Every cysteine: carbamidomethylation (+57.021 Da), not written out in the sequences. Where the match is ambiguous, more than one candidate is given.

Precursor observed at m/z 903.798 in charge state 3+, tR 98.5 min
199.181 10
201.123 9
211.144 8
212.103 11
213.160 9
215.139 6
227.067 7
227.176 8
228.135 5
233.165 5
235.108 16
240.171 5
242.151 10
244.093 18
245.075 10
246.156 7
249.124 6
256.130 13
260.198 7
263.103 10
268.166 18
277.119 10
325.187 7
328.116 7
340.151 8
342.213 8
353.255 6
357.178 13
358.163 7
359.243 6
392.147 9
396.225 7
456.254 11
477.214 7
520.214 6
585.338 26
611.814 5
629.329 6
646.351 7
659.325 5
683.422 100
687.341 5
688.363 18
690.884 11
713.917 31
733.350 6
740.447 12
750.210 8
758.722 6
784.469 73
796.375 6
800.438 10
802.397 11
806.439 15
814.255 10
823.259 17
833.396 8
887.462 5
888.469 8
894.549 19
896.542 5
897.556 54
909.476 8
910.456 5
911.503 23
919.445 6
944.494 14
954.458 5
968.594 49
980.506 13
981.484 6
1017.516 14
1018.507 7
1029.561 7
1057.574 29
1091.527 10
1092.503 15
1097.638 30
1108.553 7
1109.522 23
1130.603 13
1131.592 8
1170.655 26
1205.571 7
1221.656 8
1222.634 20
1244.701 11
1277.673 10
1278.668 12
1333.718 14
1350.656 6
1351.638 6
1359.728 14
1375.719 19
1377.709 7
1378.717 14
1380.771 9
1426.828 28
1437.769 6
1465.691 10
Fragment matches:
246.16 → y2
359.24 → y3
683.42 → y6
342.21 → y6++
784.47 → y7
897.56 → y8
968.59 → y9
1097.64 → y10
1244.70 → y11
1359.73 → y12
227.18 → b2
646.35 → b6
1109.52 → b10
1350.66 → b12
1465.69 → b13
629.33 → b6-NH3
833.40 → b8-NH3
1092.50 → b10-NH3
1205.57 → b11-NH3
199.18 → a2
325.19 → internal PNL
357.18 → internal LQD
392.15 → internal DFE
Proposed peptide: ILGNTFGM[+15.9949]CVLQDFEALTPNLLAR (confidence 99%)
Theoretical neutral mass: 2708.3666 Da | Share of listed intensity explained: 37% | Bonds covered: 12 of 23 | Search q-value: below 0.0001 | Source protein: RNA cytidine acetyltransferase (NAT10, Q9H0A0) | Taxon: Homo sapiens | Observed mass: 2708.372 Da | Residues the ladder does not order: G3-F6, G7-V10, L11-Q12, P19-L21, A23-R24

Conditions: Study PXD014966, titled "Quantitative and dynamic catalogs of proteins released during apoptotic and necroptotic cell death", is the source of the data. Taxon: Homo sapiens. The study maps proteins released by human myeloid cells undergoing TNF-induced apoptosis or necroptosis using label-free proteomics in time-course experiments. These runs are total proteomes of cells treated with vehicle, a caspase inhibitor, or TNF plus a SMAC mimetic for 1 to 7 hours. The sample: treatment: vehicle (DMSO); time: 7 h; method: label-free. The enzyme used for digestion was trypsin. Fragmentation type: HCD.